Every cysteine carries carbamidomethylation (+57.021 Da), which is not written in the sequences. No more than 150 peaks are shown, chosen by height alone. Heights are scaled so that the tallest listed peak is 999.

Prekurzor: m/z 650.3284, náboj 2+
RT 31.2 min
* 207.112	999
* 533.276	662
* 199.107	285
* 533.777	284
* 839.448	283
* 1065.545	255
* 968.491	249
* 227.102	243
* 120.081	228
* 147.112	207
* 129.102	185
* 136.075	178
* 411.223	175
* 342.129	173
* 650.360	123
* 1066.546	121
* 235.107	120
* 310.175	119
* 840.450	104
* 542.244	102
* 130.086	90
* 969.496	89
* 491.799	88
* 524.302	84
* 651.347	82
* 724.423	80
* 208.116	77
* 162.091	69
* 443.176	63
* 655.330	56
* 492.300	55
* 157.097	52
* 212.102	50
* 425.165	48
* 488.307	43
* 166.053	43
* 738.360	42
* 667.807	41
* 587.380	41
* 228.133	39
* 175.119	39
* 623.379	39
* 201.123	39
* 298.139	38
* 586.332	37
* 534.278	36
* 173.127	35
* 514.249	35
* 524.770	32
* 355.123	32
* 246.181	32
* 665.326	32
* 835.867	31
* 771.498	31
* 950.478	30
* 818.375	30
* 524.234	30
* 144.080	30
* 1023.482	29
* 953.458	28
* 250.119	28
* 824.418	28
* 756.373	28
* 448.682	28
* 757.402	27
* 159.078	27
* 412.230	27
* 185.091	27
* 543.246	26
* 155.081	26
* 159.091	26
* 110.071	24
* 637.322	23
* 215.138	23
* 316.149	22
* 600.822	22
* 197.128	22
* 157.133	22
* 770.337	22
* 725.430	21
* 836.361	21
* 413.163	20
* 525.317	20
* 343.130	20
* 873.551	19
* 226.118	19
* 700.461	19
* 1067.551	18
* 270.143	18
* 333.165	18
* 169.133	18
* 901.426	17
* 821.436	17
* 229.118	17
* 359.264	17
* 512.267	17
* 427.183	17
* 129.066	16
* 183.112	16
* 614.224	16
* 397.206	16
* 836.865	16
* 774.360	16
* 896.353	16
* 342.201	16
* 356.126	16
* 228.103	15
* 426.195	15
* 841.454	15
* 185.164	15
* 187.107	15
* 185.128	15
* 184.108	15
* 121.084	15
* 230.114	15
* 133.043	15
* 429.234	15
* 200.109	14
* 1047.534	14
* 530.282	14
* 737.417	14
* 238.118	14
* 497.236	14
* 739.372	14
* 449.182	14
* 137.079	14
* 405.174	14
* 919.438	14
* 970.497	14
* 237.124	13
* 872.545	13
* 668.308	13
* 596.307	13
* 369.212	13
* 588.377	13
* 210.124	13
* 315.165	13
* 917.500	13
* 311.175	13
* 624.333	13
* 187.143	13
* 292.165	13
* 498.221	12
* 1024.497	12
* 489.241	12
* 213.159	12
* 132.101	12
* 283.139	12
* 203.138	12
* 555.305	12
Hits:
1) SFPEDTVITYK, probability 99%
Modified residues: none; Mass error: +2.2 ppm; Backbone bonds with an ion: 9 of 10; Protein's organism: Homo sapiens
Annotated peaks:
  207.112 a2
  533.276 y9++
  199.107 int PE-CO
  533.777 y9++ iso1
  839.448 y7
  1065.545 y9
  968.491 y8
  227.102 int PE
  120.081 imm(F)
  147.112 y1
  129.102 y1-H2O
  136.075 imm(Y)
  411.223 y3
  342.129 int PED
  1066.546 y9 iso1
  235.107 b2
  310.175 y2
  840.450 y7 iso1
  542.244 int PEDTV
  130.086 y1-NH3
  969.496 y8 iso1
  524.302 y4
  724.423 y6
  208.116 a2 iso1
  443.176 int PEDT
  655.330 int PEDTVI
  623.379 y5
  201.123 int TV
  298.139 int DTV-H2O
  534.278 y9++ iso2
  173.127 int TV-CO
  950.478 y8-H2O
  412.230 y3 iso1
  543.246 int PEDTV iso1
  215.138 int IT
  316.149 int DTV
  197.128 int IT-H2O
  725.430 y6 iso1
  343.130 int PED iso1
  1067.551 y9 iso2
  821.436 y7-H2O
  183.112 int TV-H2O
  228.103 int PE iso1
  841.454 y7 iso2
  185.164 int VI-CO
  121.084 imm(F) iso1
  429.234 int DTVI
  200.109 int PE-CO iso1
  1047.534 y9-H2O
  137.079 imm(Y) iso1
  970.497 y8 iso2
  187.143 int IT-CO
  292.165 y2-H2O
  213.159 int VI

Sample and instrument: The biological source of the sample is Homo sapiens. Sample details: material: urine; clinical group: healthy; extract: protein fraction (ultrafiltration retentate, digested); fraction: fraction 3-5; method: LC-MS/MS, Q Exactive. The technique used to fragment the peptides was HCD.